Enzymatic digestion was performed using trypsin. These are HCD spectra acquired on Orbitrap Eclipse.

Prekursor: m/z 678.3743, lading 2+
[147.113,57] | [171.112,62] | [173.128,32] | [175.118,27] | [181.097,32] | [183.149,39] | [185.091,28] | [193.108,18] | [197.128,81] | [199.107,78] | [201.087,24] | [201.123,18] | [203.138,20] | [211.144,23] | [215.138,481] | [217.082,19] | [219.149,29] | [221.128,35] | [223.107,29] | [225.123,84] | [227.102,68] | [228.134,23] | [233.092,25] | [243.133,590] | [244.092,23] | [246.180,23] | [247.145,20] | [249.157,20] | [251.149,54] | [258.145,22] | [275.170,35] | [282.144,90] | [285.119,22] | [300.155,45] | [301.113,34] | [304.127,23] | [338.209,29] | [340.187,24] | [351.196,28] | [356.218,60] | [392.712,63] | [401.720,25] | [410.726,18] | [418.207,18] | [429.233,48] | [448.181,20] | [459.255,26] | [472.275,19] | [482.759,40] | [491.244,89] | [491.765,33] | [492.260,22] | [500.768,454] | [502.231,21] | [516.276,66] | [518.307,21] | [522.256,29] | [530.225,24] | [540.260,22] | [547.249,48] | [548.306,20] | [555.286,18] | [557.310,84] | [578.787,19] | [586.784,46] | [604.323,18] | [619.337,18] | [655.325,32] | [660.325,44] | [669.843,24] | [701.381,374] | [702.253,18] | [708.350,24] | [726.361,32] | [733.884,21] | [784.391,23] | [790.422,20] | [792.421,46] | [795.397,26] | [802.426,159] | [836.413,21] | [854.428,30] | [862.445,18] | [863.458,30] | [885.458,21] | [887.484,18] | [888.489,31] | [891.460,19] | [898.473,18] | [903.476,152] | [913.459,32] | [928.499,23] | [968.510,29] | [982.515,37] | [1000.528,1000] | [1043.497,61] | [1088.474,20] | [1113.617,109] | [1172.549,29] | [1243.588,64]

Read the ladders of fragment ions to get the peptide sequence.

Neutral mass 1354.734 Da (precursor m/z 678.3743, 2+).

y ions in order from the C-terminus, measured from water plus a proton (19.018):
y1 147.113: +128.095 = K
y2 275.170: +128.057 = Q
y4 491.244: +216.074 = a gap that could be D + T, or E + S
y5 604.323: +113.079 = L/I
y6 701.381: +97.058 = P
y7 802.426: +101.045 = T
y8 903.476: +101.050 = T
y9 1000.528: +97.052 = P
y10 1113.617: +113.089 = L/I
What remains between the final y ion and the whole peptide (MH+)? 242.12 = a gap that could be E + L/I, or K + N

b ions read from the N-terminal end; the starting point is a proton (1.007):
b2 243.133: +242.126 = a gap that could be E + L/I, or K + N
b3 356.218: +113.085 = L/I

Together the steps give {242.126}LPTTPL{216.074}QK, with each open stretch written as its mass. Any L could be I.

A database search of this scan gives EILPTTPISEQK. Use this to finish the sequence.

242.126: EI, 242.127 by calculation
216.074: SE, 216.075 by calculation
Its calculated mass is 1354.734 Da, and the precursor gives 1354.734.

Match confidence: high
Peak assignments: 147.113 y(1); 171.112 internal-PT-CO; 173.128 internal-IS-CO; 181.097 internal-PT-H2O; 183.149 internal-LP-CO; 199.107 internal-PT; 201.123 internal-IS; 211.144 internal-LP; 215.138 a(2); 217.082 internal-SE; 225.123 b(2)-H2O; 243.133 b(2); 258.145 y(2)-NH3; 275.170 y(2); 282.144 internal-PTT-H2O; 300.155 internal-PTT; 338.209 b(3)-H2O; 351.196 y(6)++; 356.218 b(3); 392.712 y(7)-H2O++; 401.720 y(7)++; 491.244 y(4); 491.765 y(9)-H2O++; 492.260 y(9)-NH3++; 500.768 y(9)++; 548.306 y(10)-H2O++; 557.310 y(10)++; 604.323 y(5); 701.381 y(6); 802.426 y(7); 885.458 y(8)-H2O; 903.476 y(8); 982.515 y(9)-H2O; 1000.528 y(9); 1113.617 y(10)